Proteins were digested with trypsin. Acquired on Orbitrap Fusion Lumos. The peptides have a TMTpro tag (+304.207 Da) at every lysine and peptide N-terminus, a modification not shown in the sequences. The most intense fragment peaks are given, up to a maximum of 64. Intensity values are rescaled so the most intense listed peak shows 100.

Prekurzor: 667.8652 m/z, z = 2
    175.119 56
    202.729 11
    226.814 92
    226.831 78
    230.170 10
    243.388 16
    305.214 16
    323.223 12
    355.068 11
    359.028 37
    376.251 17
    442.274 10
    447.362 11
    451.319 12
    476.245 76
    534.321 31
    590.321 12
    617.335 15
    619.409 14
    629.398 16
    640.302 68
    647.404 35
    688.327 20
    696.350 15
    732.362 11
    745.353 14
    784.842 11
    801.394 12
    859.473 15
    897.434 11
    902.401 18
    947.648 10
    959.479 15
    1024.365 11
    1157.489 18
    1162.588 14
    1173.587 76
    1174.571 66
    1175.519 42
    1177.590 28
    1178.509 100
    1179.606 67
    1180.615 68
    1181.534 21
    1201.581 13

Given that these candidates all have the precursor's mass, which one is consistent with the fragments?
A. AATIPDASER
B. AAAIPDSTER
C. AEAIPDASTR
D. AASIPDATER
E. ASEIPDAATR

AASIPDATER, choice D.

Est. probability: 99%
Peak identities:
m/z 476.245: y4
m/z 175.119: y1
m/z 647.404: b4
m/z 534.321: b3
m/z 688.327: y6
m/z 376.251: b1
m/z 629.398: b4-H2O
m/z 305.214: cleaved tag
m/z 959.479: y9
m/z 619.409: a4